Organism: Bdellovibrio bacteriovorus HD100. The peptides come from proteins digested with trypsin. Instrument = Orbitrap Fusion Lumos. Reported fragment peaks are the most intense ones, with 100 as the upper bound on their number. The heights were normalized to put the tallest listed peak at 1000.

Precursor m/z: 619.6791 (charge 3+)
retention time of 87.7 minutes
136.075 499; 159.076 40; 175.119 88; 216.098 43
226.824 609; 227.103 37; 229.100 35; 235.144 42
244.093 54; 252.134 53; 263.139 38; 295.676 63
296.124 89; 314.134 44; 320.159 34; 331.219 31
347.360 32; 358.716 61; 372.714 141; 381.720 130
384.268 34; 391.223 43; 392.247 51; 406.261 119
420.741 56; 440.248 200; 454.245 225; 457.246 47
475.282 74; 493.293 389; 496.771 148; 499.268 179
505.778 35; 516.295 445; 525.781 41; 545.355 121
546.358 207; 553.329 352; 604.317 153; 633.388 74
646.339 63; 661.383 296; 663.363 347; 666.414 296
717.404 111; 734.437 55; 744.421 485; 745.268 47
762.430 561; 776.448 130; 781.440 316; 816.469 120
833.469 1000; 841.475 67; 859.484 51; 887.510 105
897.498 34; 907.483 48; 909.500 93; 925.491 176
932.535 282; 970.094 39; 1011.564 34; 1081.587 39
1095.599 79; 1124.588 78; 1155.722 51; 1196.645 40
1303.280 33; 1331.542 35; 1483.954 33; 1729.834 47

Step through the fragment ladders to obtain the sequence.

Precursor record: m/z 619.6791 | charge 3+ | neutral mass 1856.015 Da.

Stepping through the y ions from the C-terminus, beginning from water plus a proton (19.018):
y1 175.119: +156.101 = R
y? 516.295: +341.176 = a gap, not read here
y? 663.363: +147.068 = F
y? 776.448: +113.085 = L/I
y? 833.469: +57.021 = G
y? 932.535: +99.066 = V
y? 1095.599: +163.064 = Y
y? 1196.645: +101.046 = T
From the end of the y ladder to the whole peptide (MH+): 660.38 = a gap, not read here

In the b series, reading runs from the N-terminus and begins at a proton (1.007):
b1 392.247: +391.240 = S with the terminal +304.21
b2 493.293: +101.046 = T
b4 661.383: +168.090 = possibly A + P
b5 762.430: +101.047 = T
b6 925.491: +163.061 = Y
b? 1081.587: +156.096 = possibly R, or G + V

Reading, N- to C-terminus: [+304.2071]-ST{168.090}TYVGLF{341.176}R (unresolved stretches are given as masses). L is written for L/I.

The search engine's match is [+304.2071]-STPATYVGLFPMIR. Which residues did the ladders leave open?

- PA: calculated 168.090, observed 168.090
- PMI: calculated 341.177, observed 341.176
Its calculated mass is 1856.019 Da, and the precursor gives 1856.015.

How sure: 99%
Peak labels:
833.469: y(7)
762.430: b(5)
136.075: imm. Y
744.421: b(5)-H2O
516.295: y(4)
493.293: b(2)
663.363: y(5)
661.383: b(4)
932.535: y(8)
499.268: y(4)-NH3
925.491: b(6)
776.448: y(6)
175.119: y(1)
1095.599: y(9)
633.388: a(4)
475.282: b(2)-H2O
646.339: y(5)-NH3
734.437: a(5)
392.247: b(1)
907.483: b(6)-H2O
235.144: YV-CO internal
1196.645: y(10)
1081.587: b(8)
263.139: YV internal
229.100: PM internal
897.498: a(6)
320.159: YVG internal
Likely interfering peptide: [+304.2071]-VAAPESLAVLFNPAR/3 at m/z 620.36, with b(3) 546.358, y(5) 604.317, y(6) 717.404, y(7) 816.469, b(6) 859.484, y(8) 887.510